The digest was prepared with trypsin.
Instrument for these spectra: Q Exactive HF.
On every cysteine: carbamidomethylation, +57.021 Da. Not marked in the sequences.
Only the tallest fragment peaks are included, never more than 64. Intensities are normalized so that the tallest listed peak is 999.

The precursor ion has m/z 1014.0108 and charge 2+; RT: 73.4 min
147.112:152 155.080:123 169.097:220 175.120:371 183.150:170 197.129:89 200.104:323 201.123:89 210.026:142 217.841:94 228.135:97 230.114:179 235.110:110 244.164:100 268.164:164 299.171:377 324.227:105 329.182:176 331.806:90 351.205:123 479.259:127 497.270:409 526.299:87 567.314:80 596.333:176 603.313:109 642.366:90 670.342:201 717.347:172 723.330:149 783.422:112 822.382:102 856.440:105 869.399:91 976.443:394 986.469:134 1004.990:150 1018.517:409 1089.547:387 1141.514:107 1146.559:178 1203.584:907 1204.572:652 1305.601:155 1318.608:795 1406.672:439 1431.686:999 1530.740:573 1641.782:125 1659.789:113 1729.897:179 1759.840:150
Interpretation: APVTQVLDGGLCVNVEEAR
ID confidence: very high, 99%
Theoretical neutral mass: 2026.0153 Da
Precursor mass error: -4.1 ppm
Intensity explained: 59%
Cleavages seen: 12 of 18
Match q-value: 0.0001
Assignments:
- y(1)+ +R, 175.12
- y(5)+, 603.31
- y(6)+ +N, 717.35
- y(8)+ +CV, 976.44
- y(9)+ +L, 1089.55
- y(10)+ +G, 1146.56
- y(11)+ +G, 1203.58
- y(12)+ +D, 1318.61
- y(13)+ +L, 1431.69
- y(14)+ +V, 1530.74
- y(16)+ +TQ, 1759.84
- b(2)+ +AP, 169.10
- b(3)+ +V, 268.16
- b(5)+ +TQ, 497.27
- b(6)+ +V, 596.33
- y(15)-NH3+, 1641.78
- b(4)-H2O+, 351.21
- b(5)-H2O+, 479.26
- precursor-H2O++, 1004.99
- PV internal, 197.13
- VT internal, 201.12
- QV internal, 228.14
- TQ internal, 230.11
- VTQ internal, 329.18